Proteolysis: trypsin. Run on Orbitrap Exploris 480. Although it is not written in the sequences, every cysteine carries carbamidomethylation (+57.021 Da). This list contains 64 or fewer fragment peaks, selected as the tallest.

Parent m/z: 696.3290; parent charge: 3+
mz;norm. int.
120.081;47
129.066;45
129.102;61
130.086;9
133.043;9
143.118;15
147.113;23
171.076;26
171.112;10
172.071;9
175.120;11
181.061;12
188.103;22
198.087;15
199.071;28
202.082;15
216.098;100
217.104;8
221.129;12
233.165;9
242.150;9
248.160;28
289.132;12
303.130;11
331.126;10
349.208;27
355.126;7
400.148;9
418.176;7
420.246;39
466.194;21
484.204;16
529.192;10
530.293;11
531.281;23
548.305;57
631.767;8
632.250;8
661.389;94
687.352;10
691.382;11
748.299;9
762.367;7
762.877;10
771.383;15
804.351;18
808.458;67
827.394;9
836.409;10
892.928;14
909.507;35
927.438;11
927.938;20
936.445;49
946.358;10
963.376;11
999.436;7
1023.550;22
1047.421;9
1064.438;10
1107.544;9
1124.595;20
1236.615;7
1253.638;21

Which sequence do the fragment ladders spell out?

Precursor (3+) at m/z 696.3290: neutral mass 2085.965 Da.

For the y series, read from the C-terminus and start from water plus a proton (19.018):
y1 147.113: +128.095 = K
y2 248.160: +101.047 = T
y3 349.208: +101.048 = T
y4 420.246: +71.038 = A
y5 548.305: +128.059 = Q
y6 661.389: +113.084 = L/I
y7 808.458: +147.069 = F
y8 909.507: +101.049 = T
y9 1023.550: +114.043 = N
y10 1124.595: +101.045 = T
y11 1253.638: +129.043 = E
MH+ exceeds the last y ion by 833.33, corresponding to an unresolved gap

Reading from the N-terminal end, the b series starts at a proton (1.007):
b2 216.098: +215.091 = tentatively N + T, or Q + S, order unknown
b3 303.130: +87.032 = S
b(n) 963.376: +660.246 = an unresolved gap
b(n) 1064.438: +101.062 = T

Given the precursor mass, the b ion at 303.130 and the y ion at 1253.638 break bonds that are 531.21 apart: an unresolved gap

These singly charged ions give only part of the sequence: <215.091>S<531.21>ETNTFLQATTK. Leu and Ile weigh the same, so both are written L.

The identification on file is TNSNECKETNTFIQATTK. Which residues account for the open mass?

215.091 = TN (calculated 215.091)
531.21 = NEC(cam)K (calculated 531.211)
Peptide mass: 2085.964 Da (calculated).

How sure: 99%
Marked peaks: F immonium = 120.081, y1-H2O = 129.102, y1-NH3 = 130.086, C(cam) immonium = 133.043, y1 = 147.113, a2 = 188.103, b2-H2O = 198.087, b2-NH3 = 199.071, int(NS) = 202.082, b2 = 216.098, int(IQ) = 242.150, y2 = 248.160, int(CK) = 289.132, b3 = 303.130, int(SNE) = 331.126, y3 = 349.208, b4-NH3 = 400.148, int(ECK) = 418.176, y4 = 420.246, b5-NH3 = 529.192, y5-H2O = 530.293, y5-NH3 = 531.281, y5 = 548.305, y6 = 661.389, y13-NH3^2 = 762.877, y13^2 = 771.383, y7 = 808.458, y14-NH3^2 = 827.394, y15^2 = 892.928, y8 = 909.507, y16-H2O^2 = 927.438, y16-NH3^2 = 927.938, y16^2 = 936.445, b8-NH3 = 946.358, b8 = 963.376, y9 = 1023.550, b9 = 1064.438, y10 = 1124.595, y11-NH3 = 1236.615, y11 = 1253.638